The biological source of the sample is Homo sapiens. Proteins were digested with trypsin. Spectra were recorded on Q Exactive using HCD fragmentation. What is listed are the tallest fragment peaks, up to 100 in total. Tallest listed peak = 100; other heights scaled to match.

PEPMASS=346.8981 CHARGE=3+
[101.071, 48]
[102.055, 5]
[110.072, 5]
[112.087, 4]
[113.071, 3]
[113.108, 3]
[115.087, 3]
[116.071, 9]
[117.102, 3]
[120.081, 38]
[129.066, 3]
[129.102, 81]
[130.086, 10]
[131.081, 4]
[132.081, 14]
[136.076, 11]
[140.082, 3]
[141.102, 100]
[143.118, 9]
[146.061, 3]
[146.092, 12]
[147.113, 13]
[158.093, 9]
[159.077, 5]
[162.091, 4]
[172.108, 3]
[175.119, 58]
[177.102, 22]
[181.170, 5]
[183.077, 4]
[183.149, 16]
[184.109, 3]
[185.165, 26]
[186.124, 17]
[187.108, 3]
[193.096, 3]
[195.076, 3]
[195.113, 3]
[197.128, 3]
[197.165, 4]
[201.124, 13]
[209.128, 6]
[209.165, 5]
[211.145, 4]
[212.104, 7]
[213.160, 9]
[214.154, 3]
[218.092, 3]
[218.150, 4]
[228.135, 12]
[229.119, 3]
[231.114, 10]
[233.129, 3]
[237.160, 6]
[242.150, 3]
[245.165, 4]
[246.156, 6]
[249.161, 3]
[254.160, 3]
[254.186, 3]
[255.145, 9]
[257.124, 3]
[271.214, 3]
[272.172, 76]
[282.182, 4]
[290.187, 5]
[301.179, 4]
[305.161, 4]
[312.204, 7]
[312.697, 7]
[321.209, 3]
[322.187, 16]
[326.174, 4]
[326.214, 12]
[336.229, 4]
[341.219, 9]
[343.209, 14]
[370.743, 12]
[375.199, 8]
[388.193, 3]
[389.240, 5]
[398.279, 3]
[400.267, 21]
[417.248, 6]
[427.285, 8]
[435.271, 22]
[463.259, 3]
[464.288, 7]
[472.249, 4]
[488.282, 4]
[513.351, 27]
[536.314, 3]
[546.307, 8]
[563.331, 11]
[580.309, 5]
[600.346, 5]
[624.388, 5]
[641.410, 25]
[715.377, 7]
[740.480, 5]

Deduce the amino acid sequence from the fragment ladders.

Given a precursor m/z of 346.8981 and a charge of 3+, the neutral mass equals 1037.672 Da.

With water plus a proton (19.018) as the starting point, the y ladder from the C-terminus reads:
y1 175.119: +156.101 = R
y2 272.172: +97.053 = P
y3 400.267: +128.095 = K
y4 513.351: +113.084 = L/I
y5 641.410: +128.059 = Q
y6 740.480: +99.070 = V
Mass difference, last y ion to MH+: 298.20 = residues left unassigned

Partial sequence: (298.20 Da)VQLKPR. Each L may be isoleucine.

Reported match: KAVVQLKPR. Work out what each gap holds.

298.20 Da is KAV, whose residues add up to 298.200.
Calculated mass 1037.671 Da; observed 1037.672 Da.

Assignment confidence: very high
Peak labels:
141.102	b3-H2O(2+)
272.172	y2
175.119	y1
101.071	imm Q
513.351	y4
641.410	y5
400.267	y3
370.743	y6(2+)
341.219	precursor-NH3(3+)
255.145	y2-NH3
158.093	y1-NH3
312.697	y5-NH3(2+)
624.388	y5-NH3
740.480	y6
282.182	b3-NH3
112.087	imm R-NH3
321.209	y5(2+)
398.279	b4
254.160	y2-H2O
271.214	a3